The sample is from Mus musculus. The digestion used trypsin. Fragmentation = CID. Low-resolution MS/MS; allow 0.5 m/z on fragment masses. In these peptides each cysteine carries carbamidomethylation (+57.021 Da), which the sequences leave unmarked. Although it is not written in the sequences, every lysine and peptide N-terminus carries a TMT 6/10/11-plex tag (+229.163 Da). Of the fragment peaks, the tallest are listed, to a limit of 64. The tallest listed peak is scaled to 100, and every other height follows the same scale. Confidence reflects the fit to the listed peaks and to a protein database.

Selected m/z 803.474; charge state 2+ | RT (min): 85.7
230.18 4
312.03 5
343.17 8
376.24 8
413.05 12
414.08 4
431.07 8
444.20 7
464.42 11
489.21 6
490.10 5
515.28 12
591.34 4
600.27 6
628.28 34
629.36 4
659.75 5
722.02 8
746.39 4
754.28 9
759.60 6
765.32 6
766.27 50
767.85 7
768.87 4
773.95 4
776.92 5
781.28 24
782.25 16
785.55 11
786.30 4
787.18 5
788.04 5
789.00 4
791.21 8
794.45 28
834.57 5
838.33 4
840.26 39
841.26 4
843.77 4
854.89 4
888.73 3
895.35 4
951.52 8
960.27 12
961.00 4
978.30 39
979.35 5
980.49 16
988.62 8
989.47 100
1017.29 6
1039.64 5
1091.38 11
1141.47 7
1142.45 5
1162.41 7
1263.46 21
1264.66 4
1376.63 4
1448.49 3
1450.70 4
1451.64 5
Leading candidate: LTALPDYTLTLR
Match confidence: 90%
Other possibilities: none close
Elemental formula: C71[13C]4H125N16[15N]O21; Calculated monoisotopic mass: 1604.9340 Da; Share of listed intensity explained: 42%; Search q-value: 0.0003; Order not shown by the fragments: P5-D6, Y7-R12
Labelled peaks: y6 at 766.27 | y8 at 978.30 | y9 at 1091.38 | y10 at 1162.41 | y11 at 1263.46 | b1 at 343.17 | b2 at 444.20 | b3 at 515.28 | b4 at 628.28 | b6 at 840.26 | y8-H2O at 960.27 | a4 at 600.27 | precursor-H2O 2+ at 794.45 | b4 M+1 at 629.36 | b6 M+1 at 841.26 | y8 M+1 at 979.35